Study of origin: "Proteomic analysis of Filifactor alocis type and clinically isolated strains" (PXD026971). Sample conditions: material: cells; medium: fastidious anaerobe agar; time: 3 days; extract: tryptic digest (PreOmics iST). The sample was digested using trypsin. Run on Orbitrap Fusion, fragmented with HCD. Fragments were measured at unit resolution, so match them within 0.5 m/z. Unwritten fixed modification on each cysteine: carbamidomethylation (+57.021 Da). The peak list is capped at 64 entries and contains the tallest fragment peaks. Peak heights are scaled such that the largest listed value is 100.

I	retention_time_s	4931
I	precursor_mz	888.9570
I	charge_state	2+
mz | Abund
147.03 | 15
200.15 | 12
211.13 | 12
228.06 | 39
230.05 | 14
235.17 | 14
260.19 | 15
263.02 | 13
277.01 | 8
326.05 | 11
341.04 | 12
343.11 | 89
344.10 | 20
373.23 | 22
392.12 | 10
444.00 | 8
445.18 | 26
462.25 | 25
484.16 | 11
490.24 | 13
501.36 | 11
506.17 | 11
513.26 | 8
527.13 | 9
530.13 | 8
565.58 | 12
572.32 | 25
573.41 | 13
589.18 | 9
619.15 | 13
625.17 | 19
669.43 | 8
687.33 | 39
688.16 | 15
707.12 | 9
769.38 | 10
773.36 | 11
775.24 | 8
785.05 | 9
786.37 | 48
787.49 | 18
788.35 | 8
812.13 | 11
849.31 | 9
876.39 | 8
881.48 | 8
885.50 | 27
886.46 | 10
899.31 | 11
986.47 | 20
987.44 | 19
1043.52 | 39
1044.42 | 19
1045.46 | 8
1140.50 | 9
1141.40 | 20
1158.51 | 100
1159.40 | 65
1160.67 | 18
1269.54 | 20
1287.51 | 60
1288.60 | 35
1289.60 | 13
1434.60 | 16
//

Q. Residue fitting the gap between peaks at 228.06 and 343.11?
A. The match is aspartate (D): gap 115.05, residue mass 115.03.

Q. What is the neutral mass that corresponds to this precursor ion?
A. That works out to 1775.899 Da: (m/z − 1.00728) × 2.

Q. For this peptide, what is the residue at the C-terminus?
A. Lysine [K].

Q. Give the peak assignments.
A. y1 (147.03), y2 (260.19), y3 (373.23), y4 (501.36), y5 (572.32), y6 (687.33), y7 (786.37), y8 (885.50), y9 (986.47), y10 (1043.52), y11 (1158.51), y12 (1287.51), y13 (1434.60), y14^2 (775.24), b2 (228.06), b3 (343.11), b4 (490.24), b5 (619.15), y7-NH3 (769.38), b2-NH3 (211.13), b3-NH3 (326.05), a2 (200.15), a4 (462.25), y6 M+1 (688.16), y7 M+1 (787.49), y8 M+1 (886.46), y10 M+1 (1044.42), y11 M+1 (1159.40), y12 M+1 (1288.60)

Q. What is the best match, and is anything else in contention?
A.
* LNDFEDGTVVDAQLLK	very strong, 99%

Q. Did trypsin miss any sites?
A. Zero.

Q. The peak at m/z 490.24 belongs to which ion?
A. The signal at m/z 490.24 is annotated b4: the first 4 residues (LNDF), charge 1+.

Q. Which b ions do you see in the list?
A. b2, b3, b4 and b5.